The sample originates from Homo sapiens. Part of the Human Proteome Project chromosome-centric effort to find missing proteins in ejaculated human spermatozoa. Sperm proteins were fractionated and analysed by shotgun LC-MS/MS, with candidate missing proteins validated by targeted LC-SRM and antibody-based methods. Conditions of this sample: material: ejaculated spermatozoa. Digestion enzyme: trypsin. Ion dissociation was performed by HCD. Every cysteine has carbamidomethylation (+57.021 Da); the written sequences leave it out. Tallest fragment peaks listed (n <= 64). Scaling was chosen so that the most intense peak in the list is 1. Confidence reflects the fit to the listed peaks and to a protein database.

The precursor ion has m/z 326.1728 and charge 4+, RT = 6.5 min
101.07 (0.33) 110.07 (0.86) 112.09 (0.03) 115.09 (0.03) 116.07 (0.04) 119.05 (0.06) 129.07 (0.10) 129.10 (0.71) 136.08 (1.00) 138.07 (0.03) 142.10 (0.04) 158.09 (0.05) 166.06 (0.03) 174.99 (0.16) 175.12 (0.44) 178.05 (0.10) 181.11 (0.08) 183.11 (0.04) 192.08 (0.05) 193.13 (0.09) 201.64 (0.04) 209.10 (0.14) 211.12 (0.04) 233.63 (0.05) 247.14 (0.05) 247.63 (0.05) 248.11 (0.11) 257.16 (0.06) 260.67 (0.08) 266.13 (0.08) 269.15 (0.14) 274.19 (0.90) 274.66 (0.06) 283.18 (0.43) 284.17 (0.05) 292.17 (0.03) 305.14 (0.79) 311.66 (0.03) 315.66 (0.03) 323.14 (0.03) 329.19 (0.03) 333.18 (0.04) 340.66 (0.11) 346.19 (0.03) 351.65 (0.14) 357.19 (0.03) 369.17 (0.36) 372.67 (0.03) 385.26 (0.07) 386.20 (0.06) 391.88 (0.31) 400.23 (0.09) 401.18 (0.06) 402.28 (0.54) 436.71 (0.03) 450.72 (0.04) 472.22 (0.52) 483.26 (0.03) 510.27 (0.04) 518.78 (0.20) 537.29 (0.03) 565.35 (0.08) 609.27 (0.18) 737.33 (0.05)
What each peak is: 101.07 -> a2, 110.07 -> Imm-H, 112.09 -> Imm-R-NH3, 129.07 -> b2, 136.08 -> Imm-Y, 158.09 -> y1-NH3, 175.12 -> y1, 181.11 -> internal AH-CO, 193.13 -> y3-NH3++, 201.64 -> y3++, 209.10 -> internal AH, 248.11 -> b3-H2O, 257.16 -> y2-NH3, 266.13 -> b3, 274.19 -> y2, 274.66 -> y4-NH3++, 283.18 -> y4++, 292.17 -> internal YK, 311.66 -> b6++, 346.19 -> y8+++, 357.19 -> internal ARE, 369.17 -> b7++, 385.26 -> y3-NH3, 391.88 -> y9+++, 401.18 -> internal RED, 402.28 -> y3, 472.22 -> internal ARED, 483.26 -> y7++, 510.27 -> y8-NH3++, 518.78 -> y8++, 565.35 -> y4, 737.33 -> b7
Candidate peptides:
- GAHAREDYKVR: 99%
Mods: none | Elemental formula: C55H88N20O17 | Cleavages seen: 8 of 10 | Source protein: Succinate dehydrogenase [ubiquinone] flavoprotein subunit, mitochondrial (SDHA, P31040) | Protein positions: 590-600 | Protein's organism: Homo sapiens | Observed mass: 1300.662 Da